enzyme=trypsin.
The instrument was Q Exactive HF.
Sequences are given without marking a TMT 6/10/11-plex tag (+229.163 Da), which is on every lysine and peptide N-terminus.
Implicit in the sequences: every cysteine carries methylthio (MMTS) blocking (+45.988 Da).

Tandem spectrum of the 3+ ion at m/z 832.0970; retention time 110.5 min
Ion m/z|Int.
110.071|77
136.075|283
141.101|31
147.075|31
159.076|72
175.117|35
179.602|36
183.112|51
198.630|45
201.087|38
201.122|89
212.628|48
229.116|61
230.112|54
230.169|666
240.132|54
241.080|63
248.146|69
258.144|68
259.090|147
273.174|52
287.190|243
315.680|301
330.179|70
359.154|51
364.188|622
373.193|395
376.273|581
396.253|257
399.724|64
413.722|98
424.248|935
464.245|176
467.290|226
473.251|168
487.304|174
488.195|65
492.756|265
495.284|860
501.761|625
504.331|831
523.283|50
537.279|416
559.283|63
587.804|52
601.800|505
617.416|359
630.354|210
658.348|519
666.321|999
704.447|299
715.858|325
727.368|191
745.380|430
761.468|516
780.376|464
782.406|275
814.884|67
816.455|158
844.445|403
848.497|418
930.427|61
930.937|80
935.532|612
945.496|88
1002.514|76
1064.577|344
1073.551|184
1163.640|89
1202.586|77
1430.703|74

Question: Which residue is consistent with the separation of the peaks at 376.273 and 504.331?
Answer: Gap: 128.058 | Match: glutamine (Q) | Residue mass: 128.059

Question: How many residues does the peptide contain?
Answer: Length: 20 residues.

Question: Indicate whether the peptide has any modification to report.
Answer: No, nothing to report.

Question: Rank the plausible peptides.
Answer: GHAYSVTGAEEVESSGSLQK, probability 99%

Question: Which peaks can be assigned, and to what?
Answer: y1+ at 376.27, y2+ at 504.33, y3+ at 617.42, y4+ at 704.45, y5+ at 761.47, y6+ at 848.50, y7+ at 935.53, y8+ at 1064.58, y9+ at 1163.64, b1+ at 287.19, b2+ at 424.25, b2++ at 212.63, b3+ at 495.28, b3++ at 248.15, b4+ at 658.35, b5+ at 745.38, b5++ at 373.19, b6+ at 844.45, b7+ at 945.50, b7++ at 473.25, b8+ at 1002.51, b8++ at 501.76, b9+ at 1073.55, b9++ at 537.28, b10+ at 1202.59, b10++ at 601.80, b11++ at 666.32, b12+ at 1430.70, b12++ at 715.86, b13++ at 780.38, y2-NH3+ at 487.30, b5-H2O+ at 727.37, b5-H2O++ at 364.19, b6-H2O++ at 413.72, b7-H2O++ at 464.25, b8-H2O++ at 492.76, b14-H2O++ at 814.88, b17-H2O++ at 930.43, a2+ at 396.25, a3+ at 467.29, a4+ at 630.35, a6+ at 816.46, int(TG) at 159.08, int(VT-H2O) at 183.11, int(AE) at 201.09, int(VT) at 201.12, int(EV) at 229.12, int(TGA) at 230.11, int(VTG-H2O) at 240.13, int(EE-H2O) at 241.08, int(VTG) at 258.14, int(EE) at 259.09, int(TGAE) at 359.15, imm(H) at 110.07, imm(Y) at 136.08, intact tag at 230.17, b17-H2O++ M+1 at 930.94